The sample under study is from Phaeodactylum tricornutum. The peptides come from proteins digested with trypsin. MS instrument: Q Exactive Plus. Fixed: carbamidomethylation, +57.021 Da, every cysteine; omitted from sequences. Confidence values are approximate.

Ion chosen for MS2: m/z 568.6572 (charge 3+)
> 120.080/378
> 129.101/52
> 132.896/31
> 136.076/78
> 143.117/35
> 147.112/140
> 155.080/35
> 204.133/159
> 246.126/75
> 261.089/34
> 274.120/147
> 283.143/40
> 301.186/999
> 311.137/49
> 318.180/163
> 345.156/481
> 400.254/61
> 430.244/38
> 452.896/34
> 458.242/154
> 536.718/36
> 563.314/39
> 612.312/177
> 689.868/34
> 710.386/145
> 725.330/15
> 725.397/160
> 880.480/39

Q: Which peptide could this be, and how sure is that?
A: {"CLAIPGLVGLFYVPGK": "firm, 99%"}

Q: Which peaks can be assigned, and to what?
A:
* 120.08 = immonium F
* 129.10 = y1-18
* 136.08 = immonium Y
* 147.11 = y1
* 155.08 = internal PG
* 204.13 = y2
* 246.13 = a2
* 274.12 = b2
* 283.14 = internal FY-28
* 301.19 = y3
* 311.14 = internal FY
* 318.18 = internal GLF
* 345.16 = b3
* 400.25 = y4
* 430.24 = a4
* 458.24 = b4
* 563.31 = y5
* 612.31 = b6
* 710.39 = y6
* 725.40 = b7
* 880.48 = y8

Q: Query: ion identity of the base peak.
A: The peak at m/z 301.186 is y3: the last 3 residues (PGK), charge 1+.

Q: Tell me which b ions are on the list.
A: b2, b3, b4, b6 and b7.

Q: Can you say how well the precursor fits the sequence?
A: Using the theoretical m/z of 568.6566, one obtains an error of +1.0 ppm.

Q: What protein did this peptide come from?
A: CDP-diacylglycerol--glycerol-3-phosphate 3-phosphatidyltransferase (PTTT1_LOCUS1565, A0A8J9WYI0), residues 10 to 25.